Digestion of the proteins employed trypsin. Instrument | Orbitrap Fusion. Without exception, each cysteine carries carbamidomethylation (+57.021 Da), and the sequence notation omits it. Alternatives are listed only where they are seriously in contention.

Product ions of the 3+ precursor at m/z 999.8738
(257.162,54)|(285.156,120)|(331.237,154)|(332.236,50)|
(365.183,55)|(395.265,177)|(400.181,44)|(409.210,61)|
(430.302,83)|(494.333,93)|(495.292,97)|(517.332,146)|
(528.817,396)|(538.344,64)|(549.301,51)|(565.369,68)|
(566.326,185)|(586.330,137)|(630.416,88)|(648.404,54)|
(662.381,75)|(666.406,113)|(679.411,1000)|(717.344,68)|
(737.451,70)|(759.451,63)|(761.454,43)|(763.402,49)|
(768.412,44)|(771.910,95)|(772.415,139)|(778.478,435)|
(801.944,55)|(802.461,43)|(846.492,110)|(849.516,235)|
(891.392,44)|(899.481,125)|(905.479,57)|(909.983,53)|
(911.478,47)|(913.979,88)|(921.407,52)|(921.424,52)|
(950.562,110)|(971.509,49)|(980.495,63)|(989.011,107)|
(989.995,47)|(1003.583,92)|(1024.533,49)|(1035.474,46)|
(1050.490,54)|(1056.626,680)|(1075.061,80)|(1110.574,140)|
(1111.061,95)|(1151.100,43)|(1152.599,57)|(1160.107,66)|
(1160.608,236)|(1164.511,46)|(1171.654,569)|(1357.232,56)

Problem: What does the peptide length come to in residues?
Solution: 30 residues in total.

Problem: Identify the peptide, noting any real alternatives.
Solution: GNIPIAIVATAGTTDFGNIDPLSEISVLAK
How sure: 99%

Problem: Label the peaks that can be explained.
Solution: [(679.41, "b7"), (1056.63, "y10"), (1171.65, "y11"), (778.48, "b8"), (528.82, "y10^2"), (849.52, "b9"), (566.33, "b6"), (395.27, "IPIA internal"), (331.24, "y3"), (517.33, "y5"), (1110.57, "y22^2"), (586.33, "y11^2"), (285.16, "b3"), (846.49, "y8"), (950.56, "b10"), (989.01, "y19^2"), (495.29, "b5"), (494.33, "PIAIV internal"), (1003.58, "b11-H2O"), (630.42, "y6"), (430.30, "y4"), (1075.06, "y21^2"), (662.38, "b7-NH3"), (565.37, "PIAIVA internal"), (1160.11, "y23^2"), (759.45, "y7"), (980.50, "y19-NH3^2"), (1357.23, "y27^2"), (365.18, "b4-NH3"), (801.94, "y15^2"), (257.16, "a3"), (909.98, "y17^2"), (549.30, "b6-NH3"), (1024.53, "y20^2"), (400.18, "GNID internal"), (761.45, "b8-NH3"), (1151.10, "y23-H2O^2")]

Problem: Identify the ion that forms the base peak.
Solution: At m/z 679.411 the ion is b7, which denotes the first 7 residues (GNIPIAI), charge 1+.

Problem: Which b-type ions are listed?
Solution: b3, b5, b6, b7, b8, b9 and b10.

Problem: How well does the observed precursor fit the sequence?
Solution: The error is -2.5 ppm, given a calculated m/z of 999.8763.

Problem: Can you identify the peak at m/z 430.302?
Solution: The peak at m/z 430.302 is assigned to y4, which represents the last 4 residues (VLAK), charge 1+.